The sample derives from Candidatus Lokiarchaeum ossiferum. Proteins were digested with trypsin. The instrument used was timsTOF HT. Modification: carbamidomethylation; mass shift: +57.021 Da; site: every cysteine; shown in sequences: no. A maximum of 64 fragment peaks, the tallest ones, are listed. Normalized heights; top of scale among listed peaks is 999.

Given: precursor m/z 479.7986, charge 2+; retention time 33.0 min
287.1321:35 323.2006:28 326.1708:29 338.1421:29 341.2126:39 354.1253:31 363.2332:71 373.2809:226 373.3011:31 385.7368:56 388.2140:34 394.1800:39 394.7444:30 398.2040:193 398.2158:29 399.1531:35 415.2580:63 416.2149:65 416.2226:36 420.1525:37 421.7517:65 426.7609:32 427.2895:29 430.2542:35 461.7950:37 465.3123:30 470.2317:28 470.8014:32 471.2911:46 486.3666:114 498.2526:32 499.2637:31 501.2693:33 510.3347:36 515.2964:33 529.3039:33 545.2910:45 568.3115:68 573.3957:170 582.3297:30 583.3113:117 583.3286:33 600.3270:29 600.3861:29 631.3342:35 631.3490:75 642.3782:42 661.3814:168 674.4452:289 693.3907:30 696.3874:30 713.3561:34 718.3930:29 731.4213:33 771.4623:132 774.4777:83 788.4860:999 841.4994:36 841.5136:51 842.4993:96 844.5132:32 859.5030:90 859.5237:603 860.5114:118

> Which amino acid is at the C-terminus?
That is lysine (K).

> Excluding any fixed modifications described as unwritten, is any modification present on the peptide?
The answer is no.

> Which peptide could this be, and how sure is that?
VANTSIILK (prob. 0.99)

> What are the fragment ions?
- y3+, 373.2809
- y4+, 486.3666
- y5+, 573.3957
- y6+, 674.4452
- y7+, 788.4860
- y7++, 394.7444
- y8+, 859.5237
- y7-NH3+, 771.4623
- y8-H2O+, 841.5136
- y8-NH3+, 842.4993
- y8-NH3++, 421.7517
- b6-H2O+, 568.3115
- precursor-NH3++, 471.2911
- internal ANT, 287.1321
- internal TSII, 415.2580
- internal NTSI, 416.2149
- internal SIIL, 427.2895

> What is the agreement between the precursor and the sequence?
-3.4 ppm, based on a calculated m/z of 479.8002.

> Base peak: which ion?
At m/z 788.4860 the ion is y7+, which denotes the last 7 residues (NTSIILK), charge 1+.

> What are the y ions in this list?
y3, y4, y5, y6, y7 and y8.

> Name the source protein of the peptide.
Uncharacterized protein (NEF87_001880, A0ABY6HQ04), residues 153 to 161.